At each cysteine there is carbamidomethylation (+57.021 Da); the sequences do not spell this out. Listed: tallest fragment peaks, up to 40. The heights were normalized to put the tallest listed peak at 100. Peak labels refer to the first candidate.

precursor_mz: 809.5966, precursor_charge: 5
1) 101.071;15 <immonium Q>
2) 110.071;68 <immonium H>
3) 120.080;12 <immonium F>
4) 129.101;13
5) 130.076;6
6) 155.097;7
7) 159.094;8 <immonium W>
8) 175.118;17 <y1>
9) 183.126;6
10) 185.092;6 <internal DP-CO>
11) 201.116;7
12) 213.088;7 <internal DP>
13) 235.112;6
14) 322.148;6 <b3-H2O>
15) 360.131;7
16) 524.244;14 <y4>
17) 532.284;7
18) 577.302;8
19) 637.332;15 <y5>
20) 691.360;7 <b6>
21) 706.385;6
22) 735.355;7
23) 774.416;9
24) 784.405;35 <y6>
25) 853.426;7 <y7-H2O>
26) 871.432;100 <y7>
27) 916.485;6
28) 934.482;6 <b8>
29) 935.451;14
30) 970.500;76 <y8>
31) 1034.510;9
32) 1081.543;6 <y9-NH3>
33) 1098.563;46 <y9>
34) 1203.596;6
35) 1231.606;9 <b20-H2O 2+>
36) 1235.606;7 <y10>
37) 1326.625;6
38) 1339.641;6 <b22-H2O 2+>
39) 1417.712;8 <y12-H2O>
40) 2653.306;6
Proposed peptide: NPQTHLKDPDM[+15.9949]VWDFWSLRPESLHQVSFLFSDR [90%]
Modifications: oxidation on M11; Molecular formula: C184H267N49O53S; Calculated mass: 4042.9425 Da; Error: +1.0 ppm; Order not shown by the fragments: N1-L6, K7-D8, P9-L23, F30-D32

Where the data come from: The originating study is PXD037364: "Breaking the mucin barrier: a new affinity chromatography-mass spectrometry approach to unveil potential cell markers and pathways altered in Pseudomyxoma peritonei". Species listed for the study: Homo sapiens and Trypanosoma cruzi cruzi. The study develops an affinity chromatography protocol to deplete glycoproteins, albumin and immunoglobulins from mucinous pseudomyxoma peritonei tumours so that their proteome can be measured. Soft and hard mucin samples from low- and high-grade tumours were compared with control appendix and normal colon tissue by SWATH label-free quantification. Protease used: trypsin. The instrument used was TripleTOF 6600.